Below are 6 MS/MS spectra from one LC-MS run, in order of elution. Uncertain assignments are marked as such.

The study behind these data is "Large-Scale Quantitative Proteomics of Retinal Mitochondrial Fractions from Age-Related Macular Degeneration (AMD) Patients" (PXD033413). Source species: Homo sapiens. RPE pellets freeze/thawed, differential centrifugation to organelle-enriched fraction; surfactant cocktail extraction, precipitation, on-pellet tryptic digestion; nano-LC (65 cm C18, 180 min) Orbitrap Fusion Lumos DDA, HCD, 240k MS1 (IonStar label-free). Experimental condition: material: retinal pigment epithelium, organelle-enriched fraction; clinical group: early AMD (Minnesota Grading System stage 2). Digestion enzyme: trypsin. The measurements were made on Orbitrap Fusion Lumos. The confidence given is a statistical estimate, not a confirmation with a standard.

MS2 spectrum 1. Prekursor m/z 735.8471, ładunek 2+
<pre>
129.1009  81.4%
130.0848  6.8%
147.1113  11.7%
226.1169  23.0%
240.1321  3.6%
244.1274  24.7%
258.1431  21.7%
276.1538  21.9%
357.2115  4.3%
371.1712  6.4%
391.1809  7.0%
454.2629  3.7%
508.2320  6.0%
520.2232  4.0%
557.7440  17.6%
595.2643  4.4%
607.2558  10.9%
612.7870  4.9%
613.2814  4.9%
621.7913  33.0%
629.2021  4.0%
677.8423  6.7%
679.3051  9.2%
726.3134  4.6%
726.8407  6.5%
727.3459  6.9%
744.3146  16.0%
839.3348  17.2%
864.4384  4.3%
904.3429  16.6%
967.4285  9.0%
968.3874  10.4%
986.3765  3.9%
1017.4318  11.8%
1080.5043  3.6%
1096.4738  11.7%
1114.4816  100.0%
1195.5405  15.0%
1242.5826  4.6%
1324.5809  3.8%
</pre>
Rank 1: IDKPLC(cam)HSEDEK - 99%
PTMs: carbamidomethylation on C6; Monoisotopic mass: 1469.6820 Da; Precursor mass error: -1.6 ppm; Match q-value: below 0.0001; Protein: Stromal interaction molecule 1 (STIM1, Q13586); Location: 51-62; Precursor neutral mass: 1469.680 Da
Peaks accounted for:
mz,ion
147.1113,y1
276.1538,y2
391.1809,y3
520.2232,y4
607.2558,y5
744.3146,y6
904.3429,y7
1017.4318,y8
1114.4816,y9
557.7440,y9++
1242.5826,y10
621.7913,y10++
679.3051,y11++
357.2115,b3
454.2629,b4
864.4384,b7
1080.5043,b9
1195.5405,b10
1324.5809,b11
129.1009,y1-H2O
130.0848,y1-NH3
258.1431,y2-H2O
1096.4738,y9-H2O
612.7870,y10-H2O++
613.2814,y10-NH3++
726.8407,precursor-H2O++
244.1274,internal DK
371.1712,internal PLC(cam)
508.2320,internal PLC(cam)H
595.2643,internal PLC(cam)HS
727.3459,precursor-H2O++ isotope

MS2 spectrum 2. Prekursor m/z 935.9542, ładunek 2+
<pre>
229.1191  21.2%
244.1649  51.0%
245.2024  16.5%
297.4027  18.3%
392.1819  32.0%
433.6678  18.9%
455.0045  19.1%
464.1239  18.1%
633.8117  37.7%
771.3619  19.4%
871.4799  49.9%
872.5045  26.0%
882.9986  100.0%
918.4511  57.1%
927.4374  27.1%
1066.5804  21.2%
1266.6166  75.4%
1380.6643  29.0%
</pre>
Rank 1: DLYVNPNHQTSLGQER - 90%
PTMs: none; Monoisotopic mass: 1869.8969 Da; Precursor mass error: -1.7 ppm; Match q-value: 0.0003; Protein: Brefeldin A-inhibited guanine nucleotide-exchange protein 2 (ARFGEF2, Q9Y6D5); Location: 580-595; Precursor neutral mass: 1869.894 Da
Peaks accounted for:
mz,ion
1266.6166,y11
633.8117,y11++
1380.6643,y12
229.1191,b2
392.1819,b3
927.4374,precursor-NH3++

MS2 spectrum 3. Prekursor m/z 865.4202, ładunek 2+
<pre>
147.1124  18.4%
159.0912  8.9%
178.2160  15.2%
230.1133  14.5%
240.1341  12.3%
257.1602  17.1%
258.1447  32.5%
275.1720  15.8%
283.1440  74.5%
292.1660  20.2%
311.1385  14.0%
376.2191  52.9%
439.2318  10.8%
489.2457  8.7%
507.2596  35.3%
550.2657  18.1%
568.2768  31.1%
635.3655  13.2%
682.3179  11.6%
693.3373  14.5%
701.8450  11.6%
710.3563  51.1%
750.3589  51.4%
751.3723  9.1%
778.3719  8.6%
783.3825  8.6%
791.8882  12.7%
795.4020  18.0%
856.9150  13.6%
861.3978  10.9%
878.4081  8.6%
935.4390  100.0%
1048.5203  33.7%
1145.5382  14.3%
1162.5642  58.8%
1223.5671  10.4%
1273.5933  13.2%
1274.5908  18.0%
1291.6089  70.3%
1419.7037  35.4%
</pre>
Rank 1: FYKENLGQGWMTQK - 99%
PTMs: none; Monoisotopic mass: 1728.8294 Da; Precursor mass error: -2.0 ppm; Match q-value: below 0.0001; Protein: Epoxide hydrolase 1 (EPHX1, P07099); Location: 373-386; Precursor neutral mass: 1728.826 Da
Peaks accounted for:
mz,ion
147.1124,y1
275.1720,y2
376.2191,y3
507.2596,y4
693.3373,y5
750.3589,y6
935.4390,y8
1048.5203,y9
1162.5642,y10
1291.6089,y11
1419.7037,y12
710.3563,y12++
791.8882,y13++
311.1385,b2
439.2318,b3
568.2768,b4
682.3179,b5
795.4020,b6
257.1602,y2-H2O
258.1447,y2-NH3
489.2457,y4-H2O
861.3978,y7-NH3
1145.5382,y10-NH3
1273.5933,y11-H2O
1274.5908,y11-NH3
701.8450,y12-NH3++
550.2657,b4-H2O
778.3719,b6-NH3
283.1440,a2
856.9150,precursor-NH3++
230.1133,internal TQ
292.1660,internal YK
159.0912,immonium W

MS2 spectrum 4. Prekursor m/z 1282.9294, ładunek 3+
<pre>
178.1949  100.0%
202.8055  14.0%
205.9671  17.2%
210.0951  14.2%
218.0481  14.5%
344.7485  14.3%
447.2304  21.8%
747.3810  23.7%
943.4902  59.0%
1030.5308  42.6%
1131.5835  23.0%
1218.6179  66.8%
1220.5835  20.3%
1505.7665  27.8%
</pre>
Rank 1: AWGNLSNYNSSAQTSGASNTTQTSSLSTSPVSNVSNAR - 60%; alternatively something else - 40%
Precursor neutral mass: 3845.766 Da
Peaks accounted for:
mz,ion
447.2304,y4
747.3810,y7
1030.5308,y10
1131.5835,y11
1218.6179,y12
1505.7665,y15

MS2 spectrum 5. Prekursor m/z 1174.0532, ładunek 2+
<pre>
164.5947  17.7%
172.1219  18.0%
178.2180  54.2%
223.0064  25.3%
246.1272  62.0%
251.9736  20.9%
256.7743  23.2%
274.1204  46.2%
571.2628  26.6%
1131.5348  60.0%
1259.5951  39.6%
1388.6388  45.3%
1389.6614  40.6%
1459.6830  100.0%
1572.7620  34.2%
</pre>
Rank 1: C(cam)IVSEWIAEQGNWQEIQEK - 90%
PTMs: carbamidomethylation on C1; Monoisotopic mass: 2346.0950 Da; Precursor mass error: -1.4 ppm; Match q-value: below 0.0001; Protein: Prostaglandin F2 receptor negative regulator (PTGFRN, Q9P2B2); Location: 247-265; Precursor neutral mass: 2346.092 Da
Peaks accounted for:
mz,ion
1131.5348,y9
1259.5951,y10
1388.6388,y11
1459.6830,y12
1572.7620,y13
274.1204,b2
246.1272,a2

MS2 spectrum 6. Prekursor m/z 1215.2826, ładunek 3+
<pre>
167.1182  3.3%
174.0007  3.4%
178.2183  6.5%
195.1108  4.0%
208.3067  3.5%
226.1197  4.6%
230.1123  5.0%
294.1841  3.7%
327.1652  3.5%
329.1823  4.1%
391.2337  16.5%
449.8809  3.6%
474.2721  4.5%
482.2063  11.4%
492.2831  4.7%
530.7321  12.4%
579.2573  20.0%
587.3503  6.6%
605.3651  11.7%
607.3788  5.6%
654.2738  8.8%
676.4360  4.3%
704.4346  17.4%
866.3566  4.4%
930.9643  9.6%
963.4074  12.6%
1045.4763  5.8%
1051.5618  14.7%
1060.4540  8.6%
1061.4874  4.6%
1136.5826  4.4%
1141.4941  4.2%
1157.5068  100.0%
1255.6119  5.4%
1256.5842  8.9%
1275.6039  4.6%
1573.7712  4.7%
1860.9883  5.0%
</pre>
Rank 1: TQVLSPATAGSSSSDIAPLPPPVTLVPPPPDTMSC(cam)R - 90%
PTMs: carbamidomethylation on C35; Monoisotopic mass: 3642.8273 Da; Precursor mass error: -0.4 ppm; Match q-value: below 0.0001; Protein: Syntaxin-5 (STX5, Q13190); Location: 23-58; Precursor neutral mass: 3642.826 Da
Peaks accounted for:
mz,ion
654.2738,y5
866.3566,y7
963.4074,y8
482.2063,y8++
1060.4540,y9
530.7321,y9++
1157.5068,y10
579.2573,y10++
1256.5842,y11
930.9643,y17++
230.1123,b2
329.1823,b3
1573.7712,b17
294.1841,internal PPV
391.2337,internal PPPV
492.2831,internal PPPVT
605.3651,internal PPPVTL
607.3788,internal PPVTLV